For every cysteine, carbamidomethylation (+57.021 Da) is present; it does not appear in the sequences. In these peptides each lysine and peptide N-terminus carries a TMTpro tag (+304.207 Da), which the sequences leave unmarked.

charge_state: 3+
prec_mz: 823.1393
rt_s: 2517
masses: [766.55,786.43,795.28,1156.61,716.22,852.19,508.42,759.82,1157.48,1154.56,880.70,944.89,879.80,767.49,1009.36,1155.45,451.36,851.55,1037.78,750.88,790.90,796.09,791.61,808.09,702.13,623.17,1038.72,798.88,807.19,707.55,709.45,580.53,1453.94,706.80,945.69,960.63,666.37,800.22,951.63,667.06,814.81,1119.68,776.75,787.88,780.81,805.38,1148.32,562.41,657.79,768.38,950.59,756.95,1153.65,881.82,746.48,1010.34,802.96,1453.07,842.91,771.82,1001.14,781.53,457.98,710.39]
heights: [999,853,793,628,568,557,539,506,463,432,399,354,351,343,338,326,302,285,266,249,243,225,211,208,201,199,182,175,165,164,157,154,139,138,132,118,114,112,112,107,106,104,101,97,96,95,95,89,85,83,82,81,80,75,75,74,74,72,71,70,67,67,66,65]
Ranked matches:
* YKDTQSVSAIGEEK [firm, 99%]
Modifications: only the fixed ones
Cleavages seen: 10 of 13
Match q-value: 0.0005
Protein match: RNA-binding protein 28 (RBM28, Q9NW13)
Species: Homo sapiens
Precursor neutral mass: 2466.396 Da
Fragment annotation:
451.36  y(1)
580.53  y(2)
709.45  y(3)
766.55  y(4)
879.80  y(5)
950.59  y(6)
1037.78  y(7)
1453.07  y(11)
508.42  b(3)^2
623.17  b(5)^2
666.37  b(6)^2
716.22  b(7)^2
759.82  b(8)^2
795.28  b(9)^2
851.55  b(10)^2
944.89  b(12)^2
1009.36  b(13)^2
562.41  y(2)-18
710.39  y(3) isotope
767.49  y(4) isotope
1038.72  y(7) isotope

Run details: The sample analysed here came from Homo sapiens. The study maps protein targets of stereochemically defined, alkyne-tagged tryptoline acrylamide electrophiles (stereoprobes) in human cancer cells. It combines protein-directed and cysteine-directed activity-based protein profiling of compound-treated cells. Each run appears to combine several compound treatments in one multiplexed sample. Conditions of this sample: strain: Ramos; material: cells. Digestion enzyme: trypsin. Fragmentation type: CID. Fragment tolerance: 0.5 m/z.